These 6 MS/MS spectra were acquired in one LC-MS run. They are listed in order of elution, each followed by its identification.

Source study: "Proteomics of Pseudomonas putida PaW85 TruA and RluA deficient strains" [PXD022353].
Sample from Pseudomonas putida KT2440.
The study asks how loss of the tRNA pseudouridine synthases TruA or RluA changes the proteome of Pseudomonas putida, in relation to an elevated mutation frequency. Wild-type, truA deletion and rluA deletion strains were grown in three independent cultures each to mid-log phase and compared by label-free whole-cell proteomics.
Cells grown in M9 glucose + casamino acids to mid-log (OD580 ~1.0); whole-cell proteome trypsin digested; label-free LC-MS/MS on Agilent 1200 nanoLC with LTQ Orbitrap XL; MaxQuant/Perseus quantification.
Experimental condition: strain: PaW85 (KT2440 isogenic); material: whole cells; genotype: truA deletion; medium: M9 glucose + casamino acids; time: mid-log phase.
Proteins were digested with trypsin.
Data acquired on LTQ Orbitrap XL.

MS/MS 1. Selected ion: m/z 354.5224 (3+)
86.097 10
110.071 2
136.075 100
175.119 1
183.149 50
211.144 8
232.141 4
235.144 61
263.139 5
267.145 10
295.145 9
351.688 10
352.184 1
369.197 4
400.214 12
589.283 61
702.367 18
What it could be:
* YVPIGYHGR (confidence 99%)
Modified residues: none; Taxon: Pseudomonas putida; Order not shown by the fragments: Y1-V2, G5-Y6
Labelled peaks:
ion	m/z
immonium L/I	86.097
immonium H	110.071
immonium Y	136.075
y1	175.119
internal PI-CO	183.149
internal PI	211.144
y2	232.141
a2	235.144
b2	263.139
y7+++	267.145
y5++	295.145
y6++	351.688
y3	369.197
y7++	400.214
y5	589.283
y6	702.367

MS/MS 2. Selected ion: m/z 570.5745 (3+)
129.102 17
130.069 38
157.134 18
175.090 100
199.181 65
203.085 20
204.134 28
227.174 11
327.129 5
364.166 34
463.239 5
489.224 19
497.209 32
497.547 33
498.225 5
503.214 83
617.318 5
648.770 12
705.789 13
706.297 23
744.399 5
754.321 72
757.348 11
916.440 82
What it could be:
* MAPNDGEHTYMVC[+57.0215]GK (confidence 99%)
Modified residues: carbamidomethylation on C13; Taxon: Pseudomonas putida; Order not shown by the fragments: M1-A2, D5-E7, H8-T9, Y10-M11, G14-K15
Labelled peaks:
ion	m/z
y1-H2O	129.102
a2	175.090
b2	203.085
y2	204.134
internal PND	327.129
y3	364.166
y4	463.239
y8-H2O++	489.224
y8++	498.225
y13+++	503.214
y11++	648.770
y12++	705.789
y12++ isotope	706.297
y13++	754.321
y6	757.348

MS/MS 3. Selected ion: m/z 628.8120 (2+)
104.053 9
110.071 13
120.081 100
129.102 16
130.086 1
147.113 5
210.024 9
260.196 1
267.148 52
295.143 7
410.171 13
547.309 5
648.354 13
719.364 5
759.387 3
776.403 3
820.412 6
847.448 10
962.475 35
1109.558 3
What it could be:
* FFDAQTGTEIK (confidence 99%)
Modified residues: none; Taxon: Pseudomonas putida; Order not shown by the fragments: A4-Q5, G7-E9
Labelled peaks:
ion	m/z
immonium F	120.081
y1-H2O	129.102
y1-NH3	130.086
y1	147.113
y2	260.196
a2	267.148
b2	295.143
b3	410.171
y5	547.309
y6	648.354
y7-NH3	759.387
y8	847.448
y9	962.475

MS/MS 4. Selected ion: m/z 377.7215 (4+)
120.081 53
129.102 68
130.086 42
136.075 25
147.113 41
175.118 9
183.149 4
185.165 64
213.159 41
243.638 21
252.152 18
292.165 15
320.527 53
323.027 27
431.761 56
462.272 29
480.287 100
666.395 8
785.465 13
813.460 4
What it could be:
* KLYGSPIRLEGFK (confidence 90%)
Modified residues: none; Taxon: Pseudomonas putida; Order not shown by the fragments: K1-G4, I7-F12
Labelled peaks:
ion	m/z
immonium F	120.081
y1-H2O	129.102
y1-NH3	130.086
immonium Y	136.075
y1	147.113
y8+++	320.527
y7++	431.761
b4	462.272
y8++	480.287
internal PIRLEG	666.395

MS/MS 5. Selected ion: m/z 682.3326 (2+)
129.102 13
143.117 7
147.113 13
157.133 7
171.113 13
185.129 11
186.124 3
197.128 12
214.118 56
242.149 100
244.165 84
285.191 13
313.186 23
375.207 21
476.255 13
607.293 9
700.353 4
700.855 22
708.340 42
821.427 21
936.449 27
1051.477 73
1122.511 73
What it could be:
* AGLADDLTMTMPK (confidence 99%)
Modified residues: none; Taxon: Pseudomonas putida; Order not shown by the fragments: A1-L3
Labelled peaks:
ion	m/z
y1-H2O	129.102
internal GL-CO	143.117
y1	147.113
internal LA-CO	157.133
internal GL	171.113
internal LA	185.129
b3	242.149
y2	244.165
a4	285.191
b4	313.186
y3	375.207
y4	476.255
y5	607.293
y6	708.340
y7	821.427
y8	936.449
y9	1051.477
y10	1122.511

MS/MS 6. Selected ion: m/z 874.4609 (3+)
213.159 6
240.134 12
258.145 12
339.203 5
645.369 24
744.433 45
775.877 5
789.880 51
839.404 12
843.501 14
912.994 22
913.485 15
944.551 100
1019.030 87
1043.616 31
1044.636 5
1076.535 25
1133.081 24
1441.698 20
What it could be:
* VGTVIDPDMRDELHVTVVATGLGAR (confidence 90%)
Modified residues: none; Taxon: Pseudomonas putida; Order not shown by the fragments: V1-T3, P7-D8, M9-L13, A19-R25
Labelled peaks:
ion	m/z
internal VI	213.159
b3-H2O	240.134
b3	258.145
b4-H2O	339.203
y7	645.369
y8	744.433
b14++	789.880
b15++	839.404
y9	843.501
y17++	912.994
y10	944.551
y19++	1019.030
y11	1043.616
y20++	1076.535
y21++	1133.081
b13	1441.698